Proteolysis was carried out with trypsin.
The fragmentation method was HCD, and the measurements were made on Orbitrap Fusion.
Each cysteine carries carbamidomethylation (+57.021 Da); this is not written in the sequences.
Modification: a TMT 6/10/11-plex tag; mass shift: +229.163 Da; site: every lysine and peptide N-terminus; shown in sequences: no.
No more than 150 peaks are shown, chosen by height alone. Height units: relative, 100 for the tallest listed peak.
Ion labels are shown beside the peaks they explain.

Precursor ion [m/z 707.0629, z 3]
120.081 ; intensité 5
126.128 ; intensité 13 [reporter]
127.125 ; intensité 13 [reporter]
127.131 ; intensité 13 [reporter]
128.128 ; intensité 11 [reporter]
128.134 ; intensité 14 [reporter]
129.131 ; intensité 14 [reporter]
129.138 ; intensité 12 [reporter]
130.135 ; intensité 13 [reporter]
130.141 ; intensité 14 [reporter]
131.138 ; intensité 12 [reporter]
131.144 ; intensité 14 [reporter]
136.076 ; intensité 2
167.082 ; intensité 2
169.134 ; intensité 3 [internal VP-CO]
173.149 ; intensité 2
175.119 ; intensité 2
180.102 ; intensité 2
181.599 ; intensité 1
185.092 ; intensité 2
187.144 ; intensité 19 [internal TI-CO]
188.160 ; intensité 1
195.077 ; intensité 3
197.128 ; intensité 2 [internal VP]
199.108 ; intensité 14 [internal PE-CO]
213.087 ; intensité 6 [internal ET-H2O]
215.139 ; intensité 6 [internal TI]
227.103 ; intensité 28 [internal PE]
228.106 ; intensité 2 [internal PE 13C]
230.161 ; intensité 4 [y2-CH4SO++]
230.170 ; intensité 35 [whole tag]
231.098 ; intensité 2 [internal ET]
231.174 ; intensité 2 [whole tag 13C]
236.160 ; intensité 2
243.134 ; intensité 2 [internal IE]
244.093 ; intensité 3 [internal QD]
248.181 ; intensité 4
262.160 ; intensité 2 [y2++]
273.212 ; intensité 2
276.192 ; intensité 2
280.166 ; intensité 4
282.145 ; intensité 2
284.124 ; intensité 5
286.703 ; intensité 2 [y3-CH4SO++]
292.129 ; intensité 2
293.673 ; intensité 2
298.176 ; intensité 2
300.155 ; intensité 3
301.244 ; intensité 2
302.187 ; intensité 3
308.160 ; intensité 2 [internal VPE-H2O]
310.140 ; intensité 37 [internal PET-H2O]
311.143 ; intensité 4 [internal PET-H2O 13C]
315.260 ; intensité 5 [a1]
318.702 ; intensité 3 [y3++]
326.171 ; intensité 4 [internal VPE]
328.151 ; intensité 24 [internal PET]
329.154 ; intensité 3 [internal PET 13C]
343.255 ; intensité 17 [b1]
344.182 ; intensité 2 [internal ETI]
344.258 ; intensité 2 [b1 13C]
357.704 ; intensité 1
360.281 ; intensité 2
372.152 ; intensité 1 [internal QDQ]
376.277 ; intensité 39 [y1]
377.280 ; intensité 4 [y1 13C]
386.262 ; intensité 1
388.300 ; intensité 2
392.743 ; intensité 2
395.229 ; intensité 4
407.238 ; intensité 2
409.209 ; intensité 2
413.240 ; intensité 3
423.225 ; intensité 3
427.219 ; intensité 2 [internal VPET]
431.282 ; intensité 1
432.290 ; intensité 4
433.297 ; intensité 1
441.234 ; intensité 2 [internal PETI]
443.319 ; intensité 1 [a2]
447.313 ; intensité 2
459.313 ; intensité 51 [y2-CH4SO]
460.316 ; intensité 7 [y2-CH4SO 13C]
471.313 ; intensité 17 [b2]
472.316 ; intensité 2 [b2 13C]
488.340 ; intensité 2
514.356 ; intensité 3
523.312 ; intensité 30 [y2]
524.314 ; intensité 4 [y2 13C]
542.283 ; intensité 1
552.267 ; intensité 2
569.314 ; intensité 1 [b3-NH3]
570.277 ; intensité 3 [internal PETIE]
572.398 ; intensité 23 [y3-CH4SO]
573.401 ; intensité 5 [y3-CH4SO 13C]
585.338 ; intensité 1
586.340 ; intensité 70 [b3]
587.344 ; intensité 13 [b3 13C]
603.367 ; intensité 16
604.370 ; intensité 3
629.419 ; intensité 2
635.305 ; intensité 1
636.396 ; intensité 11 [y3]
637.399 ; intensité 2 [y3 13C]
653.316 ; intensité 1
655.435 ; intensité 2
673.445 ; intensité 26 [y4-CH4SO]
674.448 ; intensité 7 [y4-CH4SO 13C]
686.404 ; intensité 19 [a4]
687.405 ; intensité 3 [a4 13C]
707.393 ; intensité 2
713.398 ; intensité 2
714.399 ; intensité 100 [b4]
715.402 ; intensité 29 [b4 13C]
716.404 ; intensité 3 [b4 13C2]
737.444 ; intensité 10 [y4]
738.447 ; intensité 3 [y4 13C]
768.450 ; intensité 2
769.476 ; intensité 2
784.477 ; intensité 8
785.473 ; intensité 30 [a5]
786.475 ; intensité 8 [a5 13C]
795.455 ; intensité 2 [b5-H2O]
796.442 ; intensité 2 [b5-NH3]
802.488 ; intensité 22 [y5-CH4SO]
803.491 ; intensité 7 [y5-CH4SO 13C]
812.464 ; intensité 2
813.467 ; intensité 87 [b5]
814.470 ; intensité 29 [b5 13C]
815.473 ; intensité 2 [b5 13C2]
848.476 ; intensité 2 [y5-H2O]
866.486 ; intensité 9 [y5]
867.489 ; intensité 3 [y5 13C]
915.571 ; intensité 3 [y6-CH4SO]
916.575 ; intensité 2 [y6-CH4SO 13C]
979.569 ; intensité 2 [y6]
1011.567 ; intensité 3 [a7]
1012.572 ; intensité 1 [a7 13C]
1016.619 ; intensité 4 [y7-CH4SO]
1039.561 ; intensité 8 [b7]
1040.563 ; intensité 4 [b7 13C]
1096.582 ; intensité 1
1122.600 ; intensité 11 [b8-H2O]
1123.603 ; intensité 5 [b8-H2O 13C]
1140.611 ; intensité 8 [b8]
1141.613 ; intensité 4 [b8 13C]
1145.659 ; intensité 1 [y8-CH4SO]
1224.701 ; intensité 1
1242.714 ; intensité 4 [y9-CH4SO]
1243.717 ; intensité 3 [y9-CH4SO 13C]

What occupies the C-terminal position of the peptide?
Lysine, symbol K.

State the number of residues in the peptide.
14 amino acid residues.

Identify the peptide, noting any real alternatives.
LQDQVPETIETLM[+15.9949]K (high)

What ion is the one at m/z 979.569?
Ion: y6. m/z: 979.569. Corresponds to the last 6 residues (IETLMK), charge 1+.